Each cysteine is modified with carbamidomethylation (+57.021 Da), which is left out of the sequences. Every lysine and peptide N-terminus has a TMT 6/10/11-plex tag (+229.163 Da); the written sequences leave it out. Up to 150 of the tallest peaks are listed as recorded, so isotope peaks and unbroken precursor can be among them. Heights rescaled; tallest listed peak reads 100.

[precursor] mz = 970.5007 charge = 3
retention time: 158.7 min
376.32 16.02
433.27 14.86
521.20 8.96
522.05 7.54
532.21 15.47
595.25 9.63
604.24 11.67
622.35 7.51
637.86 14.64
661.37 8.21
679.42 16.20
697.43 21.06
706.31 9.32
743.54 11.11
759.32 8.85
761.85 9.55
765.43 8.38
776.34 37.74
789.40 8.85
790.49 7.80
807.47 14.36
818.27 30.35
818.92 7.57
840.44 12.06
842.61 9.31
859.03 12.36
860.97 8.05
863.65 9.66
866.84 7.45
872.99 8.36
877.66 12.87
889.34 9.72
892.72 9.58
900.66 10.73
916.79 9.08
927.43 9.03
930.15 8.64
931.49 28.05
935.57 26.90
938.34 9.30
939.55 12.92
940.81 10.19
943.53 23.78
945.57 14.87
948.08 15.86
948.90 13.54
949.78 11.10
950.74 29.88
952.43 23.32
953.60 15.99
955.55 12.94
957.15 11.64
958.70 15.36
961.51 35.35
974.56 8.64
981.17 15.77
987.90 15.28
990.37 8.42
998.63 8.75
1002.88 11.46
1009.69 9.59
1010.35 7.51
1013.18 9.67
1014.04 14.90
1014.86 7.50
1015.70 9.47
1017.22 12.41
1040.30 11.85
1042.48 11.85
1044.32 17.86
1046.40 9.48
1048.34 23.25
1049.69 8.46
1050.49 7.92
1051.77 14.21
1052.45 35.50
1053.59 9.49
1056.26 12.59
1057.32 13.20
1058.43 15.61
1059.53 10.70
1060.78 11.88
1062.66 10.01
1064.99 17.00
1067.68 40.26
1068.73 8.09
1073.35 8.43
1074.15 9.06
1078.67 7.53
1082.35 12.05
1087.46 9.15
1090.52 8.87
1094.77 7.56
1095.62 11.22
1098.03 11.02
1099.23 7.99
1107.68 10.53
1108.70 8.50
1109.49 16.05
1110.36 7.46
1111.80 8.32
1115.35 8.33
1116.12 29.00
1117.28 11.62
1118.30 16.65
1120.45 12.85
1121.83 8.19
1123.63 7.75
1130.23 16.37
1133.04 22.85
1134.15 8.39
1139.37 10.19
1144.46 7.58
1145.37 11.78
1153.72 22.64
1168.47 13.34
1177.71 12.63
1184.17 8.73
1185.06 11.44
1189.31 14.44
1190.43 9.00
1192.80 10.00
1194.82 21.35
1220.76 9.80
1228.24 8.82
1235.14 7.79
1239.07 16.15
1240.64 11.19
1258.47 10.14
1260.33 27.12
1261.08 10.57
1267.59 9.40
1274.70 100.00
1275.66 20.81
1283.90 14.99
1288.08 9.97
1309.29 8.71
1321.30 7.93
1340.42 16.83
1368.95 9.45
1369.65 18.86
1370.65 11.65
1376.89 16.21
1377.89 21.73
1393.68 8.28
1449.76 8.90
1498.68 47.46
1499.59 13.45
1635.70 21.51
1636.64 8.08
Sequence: NFIGDYIGMEEHPELQQFVGK
Probability: 99%
PTMs: only the fixed ones; Formula: C127[13C]8H203N29[15N]2O38S; Calculated mass: 2908.4835 Da; Mass error: -1.1 ppm; Intensity explained: 34%; Bond coverage: 16 of 20; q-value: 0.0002; Protein match: Unconventional myosin-Ie (MYO1E, Q12965); Protein positions: 740-760; Species: Homo sapiens; Residues the ladder does not order: F2-I3, Y6-G8, F18-V19
Matched peaks: 1274.70 y9, 1498.68 b11, 1067.68 y16++, 776.34 b5, 1052.45 b7 or b16++, 818.27 b12++, 1116.12 b17++ or y17-H2O++, 931.49 b14++, 935.57 y6, 1153.72 y18++, 1635.70 b12, 1275.66 y9 M+1, 1369.65 b10, 679.42 y4, 1239.07 b19++, 1109.49 b8, 376.32 y1, 987.90 b15++, 1283.90 y20++, 433.27 y2, 807.47 y5, 1499.59 b11 M+1, 1177.71 y8, 604.24 b3, 1370.65 b10 M+1, 1240.64 b9, 1267.59 b20++, 759.32 b5-NH3, 789.40 y5-H2O, 661.37 b4, 1636.64 b12 M+1, 1144.46 y18-H2O++, 1110.36 b8 M+1, 866.84 b13++

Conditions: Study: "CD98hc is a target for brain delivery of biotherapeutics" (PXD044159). The sample material stems from Homo sapiens. Enzyme used for proteolysis: trypsin. Fragmentation: CID; instrument: Orbitrap Fusion. Fragments were measured at unit resolution, so match them within 0.5 m/z.